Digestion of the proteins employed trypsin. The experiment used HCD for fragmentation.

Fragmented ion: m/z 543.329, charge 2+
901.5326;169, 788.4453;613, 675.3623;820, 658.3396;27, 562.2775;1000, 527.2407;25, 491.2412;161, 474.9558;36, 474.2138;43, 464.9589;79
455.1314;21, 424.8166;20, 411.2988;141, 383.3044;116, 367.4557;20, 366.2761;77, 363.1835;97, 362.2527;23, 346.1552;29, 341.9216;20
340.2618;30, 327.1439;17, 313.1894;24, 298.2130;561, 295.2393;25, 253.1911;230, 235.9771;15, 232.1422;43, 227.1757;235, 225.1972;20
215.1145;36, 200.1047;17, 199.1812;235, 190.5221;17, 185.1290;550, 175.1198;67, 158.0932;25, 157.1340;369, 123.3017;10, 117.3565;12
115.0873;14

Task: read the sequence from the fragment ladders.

For precursor m/z 543.329 and charge 2+: neutral mass 1084.643 Da.

The y series is read from the C-terminus and starts from water plus a proton (19.018):
y1 175.1198: +156.1020 = R
y2 232.1422: +57.0224 = G
y3 363.1835: +131.0413 = M
y4 491.2412: +128.0577 = Q
y5 562.2775: +71.0363 = A
y6 675.3623: +113.0848 = L/I
y7 788.4453: +113.0830 = L/I
y8 901.5326: +113.0873 = L/I
Remainder from the last y ion to MH+: 184.12 = perhaps A + L/I (order unknown)

b ladder, starting at 1.007 for a proton, read from the N-terminus:
b2 185.1290: +184.1217 = perhaps A + L/I (order unknown)
b3 298.2130: +113.0840 = L/I
b4 411.2988: +113.0858 = L/I

These singly charged ions give only part of the sequence: [gap 184.1217]LLLAQMGR. L stands for leucine or isoleucine, which have the same mass.

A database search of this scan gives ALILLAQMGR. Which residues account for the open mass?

Gap 184.1217 -> AL (184.121)
Peptide mass: 1084.643 Da (calculated).

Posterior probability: 99%
Explained peaks:
* 175.12 = y1
* 232.14 = y2
* 363.18 = y3
* 491.24 = y4
* 562.28 = y5
* 675.36 = y6
* 788.45 = y7
* 901.53 = y8
* 185.13 = b2
* 298.21 = b3
* 411.30 = b4
* 158.09 = y1-NH3
* 215.11 = y2-NH3
* 346.16 = y3-NH3
* 474.21 = y4-NH3
* 658.34 = y6-NH3
* 157.13 = a2
* 383.30 = a4
* 199.18 = internal LI-CO
* 200.10 = internal AQ
* 227.18 = internal LI
* 313.19 = internal LAQ
* 340.26 = internal LIL